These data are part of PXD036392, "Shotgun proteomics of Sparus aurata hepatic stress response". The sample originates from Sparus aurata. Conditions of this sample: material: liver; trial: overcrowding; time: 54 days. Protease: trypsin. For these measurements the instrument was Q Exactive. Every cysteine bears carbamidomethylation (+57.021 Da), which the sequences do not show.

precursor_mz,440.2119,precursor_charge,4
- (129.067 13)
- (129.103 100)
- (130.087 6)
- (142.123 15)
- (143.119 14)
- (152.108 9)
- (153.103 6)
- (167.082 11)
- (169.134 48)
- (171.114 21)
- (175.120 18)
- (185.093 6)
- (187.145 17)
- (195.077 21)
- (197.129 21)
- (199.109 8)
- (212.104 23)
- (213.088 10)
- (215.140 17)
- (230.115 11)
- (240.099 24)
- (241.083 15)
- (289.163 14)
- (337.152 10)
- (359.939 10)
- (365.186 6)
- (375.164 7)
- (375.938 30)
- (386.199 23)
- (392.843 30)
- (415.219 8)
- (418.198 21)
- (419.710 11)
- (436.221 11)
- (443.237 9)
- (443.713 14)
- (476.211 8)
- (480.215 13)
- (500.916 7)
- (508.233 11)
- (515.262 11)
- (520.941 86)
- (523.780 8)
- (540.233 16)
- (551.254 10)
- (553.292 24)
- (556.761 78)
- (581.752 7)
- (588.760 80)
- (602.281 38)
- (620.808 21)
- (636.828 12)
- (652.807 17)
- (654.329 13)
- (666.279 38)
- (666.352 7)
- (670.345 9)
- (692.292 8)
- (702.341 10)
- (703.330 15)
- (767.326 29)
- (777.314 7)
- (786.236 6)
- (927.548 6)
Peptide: QEPVKPEDGRDM[+15.9949]ANR (0.99)
Modifications: oxidation on M12
Elemental formula: C70H116N24O27S
Monoisotopic mass: 1756.8162 Da
Matched intensity: 38%
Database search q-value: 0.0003
Measured neutral mass: 1756.818 Da
Residues the ladder does not order: Q1-E2, E7-D8, G9-A13
Interpreted peaks: y(10)++ 588.76, y(10)-CH4SO++ 556.76, y(13)++++ 375.94, y(10)+++ 392.84, b(2)-H2O 240.10, y(7)-CH4SO++ 386.20, y(7)++ 418.20, y(11)-CH4SO++ 620.81, y(1) 175.12, y(11)++ 652.81, y(9)++ 540.23, b(2)-NH3 241.08, y(2) 289.16, a(2) 230.12, y(9)-CH4SO++ 508.23, b(4)-H2O 436.22, b(3)-H2O 337.15, y(12)++ 702.34, y(12)-CH4SO++ 670.35, y(4)-CH4SO 443.24, int. PVKPED 666.35, y(13)+++ 500.92